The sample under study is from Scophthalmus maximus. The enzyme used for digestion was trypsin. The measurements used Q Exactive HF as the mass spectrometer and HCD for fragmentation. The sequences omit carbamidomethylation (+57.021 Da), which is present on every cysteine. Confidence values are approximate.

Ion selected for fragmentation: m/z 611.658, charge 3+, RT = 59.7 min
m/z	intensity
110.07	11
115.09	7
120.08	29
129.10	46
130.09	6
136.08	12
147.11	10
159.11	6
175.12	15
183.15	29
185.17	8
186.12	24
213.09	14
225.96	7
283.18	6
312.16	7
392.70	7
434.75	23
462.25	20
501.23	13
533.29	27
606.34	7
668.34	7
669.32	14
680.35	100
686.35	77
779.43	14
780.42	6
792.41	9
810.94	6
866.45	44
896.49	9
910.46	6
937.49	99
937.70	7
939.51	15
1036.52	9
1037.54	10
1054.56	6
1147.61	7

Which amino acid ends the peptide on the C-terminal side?
Arginine, R.

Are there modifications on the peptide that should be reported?
No, nothing to report.

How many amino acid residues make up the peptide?
Peptide length = 17 residues.

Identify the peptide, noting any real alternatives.
GKPTSTNPIASVFAWTR
Certainty: high, 99%

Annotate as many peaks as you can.
680.35 [y5]; 937.49 [y8]; 686.35 [b7]; 866.45 [y7]; 120.08 [immonium F]; 533.29 [y4]; 186.12 [b2]; 462.25 [y3]; 175.12 [y1]; 779.43 [y6]; 669.32 [b7-NH3]; 501.23 [internal PTSTN]; 1037.54 [b11-NH3]; 896.49 [b9]; 668.34 [b7-H2O]; 1147.61 [y10]; 283.18 [b3]; 1054.56 [b11]

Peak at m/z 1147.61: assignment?
The m/z 1147.61 peak is y10, meaning the last 10 residues (PIASVFAWTR), charge 1+.